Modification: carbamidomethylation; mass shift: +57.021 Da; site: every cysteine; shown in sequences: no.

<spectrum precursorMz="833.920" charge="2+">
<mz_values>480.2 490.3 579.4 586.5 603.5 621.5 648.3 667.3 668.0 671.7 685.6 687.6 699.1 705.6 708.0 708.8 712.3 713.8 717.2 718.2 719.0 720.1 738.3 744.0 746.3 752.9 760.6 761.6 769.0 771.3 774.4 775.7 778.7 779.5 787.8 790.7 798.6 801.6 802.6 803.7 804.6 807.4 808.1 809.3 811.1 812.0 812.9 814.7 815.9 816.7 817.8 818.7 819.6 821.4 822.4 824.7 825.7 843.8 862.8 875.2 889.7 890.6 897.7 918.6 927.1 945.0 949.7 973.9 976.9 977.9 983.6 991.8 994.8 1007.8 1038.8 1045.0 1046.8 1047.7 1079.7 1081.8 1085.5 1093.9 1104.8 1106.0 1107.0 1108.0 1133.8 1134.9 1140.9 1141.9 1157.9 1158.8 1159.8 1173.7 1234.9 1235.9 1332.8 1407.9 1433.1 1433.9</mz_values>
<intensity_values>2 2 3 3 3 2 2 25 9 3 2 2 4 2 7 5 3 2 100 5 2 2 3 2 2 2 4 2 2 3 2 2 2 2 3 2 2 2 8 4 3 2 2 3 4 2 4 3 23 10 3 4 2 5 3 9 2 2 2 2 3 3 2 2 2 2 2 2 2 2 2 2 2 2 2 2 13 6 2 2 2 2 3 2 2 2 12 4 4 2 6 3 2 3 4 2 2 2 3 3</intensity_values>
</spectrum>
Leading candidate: YAPTTSPFQIEGDIK (confidence 0.99)
Monoisotopic mass: 1665.8250 Da
Cleavages seen: 6 of 14
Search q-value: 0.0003
Protein match: Glutathione peroxidase (SELMODRAFT_228619, D8S7N0)
Position in protein: 228-242
Measured neutral mass: 1665.825 Da
Peak assignments: 603.5 b6-H2O+ | 717.2 y13++ | 802.6 y7+ | 803.7 y7+ isotope | 824.7 precursor-H2O++ | 949.7 y8+ | 1046.8 y9+ | 1047.7 y9+ isotope | 1133.8 y10+ | 1134.9 y10+ isotope | 1234.9 y11+

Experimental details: The biological material was derived from Selaginella moellendorffii. Recorded for this sample: run type: fraction series; material: green tissue; extract: native protein extract, size exclusion chromatography; fraction: SEC fraction 30. The peptides come from proteins digested with trypsin. Which instrument? Orbitrap Fusion Lumos. MS2 resolution: low (0.5 m/z tolerance).